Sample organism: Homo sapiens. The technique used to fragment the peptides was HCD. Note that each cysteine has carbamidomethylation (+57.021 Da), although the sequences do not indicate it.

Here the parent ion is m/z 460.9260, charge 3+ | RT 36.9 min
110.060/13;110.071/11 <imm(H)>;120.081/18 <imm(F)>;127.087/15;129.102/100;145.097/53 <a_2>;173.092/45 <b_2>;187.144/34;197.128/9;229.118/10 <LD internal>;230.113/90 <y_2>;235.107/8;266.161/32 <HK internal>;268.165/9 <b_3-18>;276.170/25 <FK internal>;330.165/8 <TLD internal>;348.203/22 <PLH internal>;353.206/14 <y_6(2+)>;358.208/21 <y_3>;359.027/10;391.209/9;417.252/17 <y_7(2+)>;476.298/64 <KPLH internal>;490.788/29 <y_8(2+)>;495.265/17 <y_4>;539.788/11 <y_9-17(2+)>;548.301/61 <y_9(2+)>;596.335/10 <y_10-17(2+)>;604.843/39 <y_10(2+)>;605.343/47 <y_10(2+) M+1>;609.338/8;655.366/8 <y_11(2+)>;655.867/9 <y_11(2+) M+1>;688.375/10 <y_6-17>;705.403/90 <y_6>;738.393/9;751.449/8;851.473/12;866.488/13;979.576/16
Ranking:
1. ATLDFKPLHKPN (secure)
Calculated monoisotopic mass: 1379.7561 Da; Matched intensity: 75%; Protein match: Ubiquitin-associated protein 1 (UBAP1, Q9NZ09); Protein positions: 221-232; Observed mass: 1379.756 Da; Residues the ladder does not order: P7-L8, P11-N12